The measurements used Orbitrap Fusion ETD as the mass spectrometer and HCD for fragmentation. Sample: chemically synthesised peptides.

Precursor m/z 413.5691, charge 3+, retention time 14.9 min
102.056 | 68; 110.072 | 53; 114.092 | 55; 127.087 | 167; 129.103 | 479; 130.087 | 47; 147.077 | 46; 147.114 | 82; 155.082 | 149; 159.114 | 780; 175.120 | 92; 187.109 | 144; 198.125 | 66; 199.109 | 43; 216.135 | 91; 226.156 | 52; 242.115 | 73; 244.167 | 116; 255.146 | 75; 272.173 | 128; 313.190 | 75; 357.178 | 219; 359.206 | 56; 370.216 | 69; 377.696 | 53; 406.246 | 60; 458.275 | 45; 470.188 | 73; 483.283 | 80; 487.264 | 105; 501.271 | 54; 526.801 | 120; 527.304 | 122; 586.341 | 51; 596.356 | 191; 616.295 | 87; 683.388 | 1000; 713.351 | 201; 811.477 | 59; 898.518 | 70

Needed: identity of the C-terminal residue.
Arginine, symbol R.

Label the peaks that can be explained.
y1 +R 175.120 | y2 +P 272.173 | y4 +SQ 487.264 | y6 +PV 683.388 | y7 +K 811.477 | y7++ 406.246 | y8 +S 898.518 | y10++ +GP 526.801 | b2 +SV 187.109 | y2-NH3 255.146 | a2 159.114 | a3 216.135 | int GP-CO 127.087 | int GP 155.082 | int KP 226.156 | int GPS 242.115 | int PSK 313.190 | int GPSK 370.216 | y10++ 13C 527.304

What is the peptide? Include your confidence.
SVGPSKPVSQPR, probability 99%

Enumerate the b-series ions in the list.
b2.

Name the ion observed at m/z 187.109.
It is b2 at m/z 187.109: the first 2 residues (SV), charge 1+.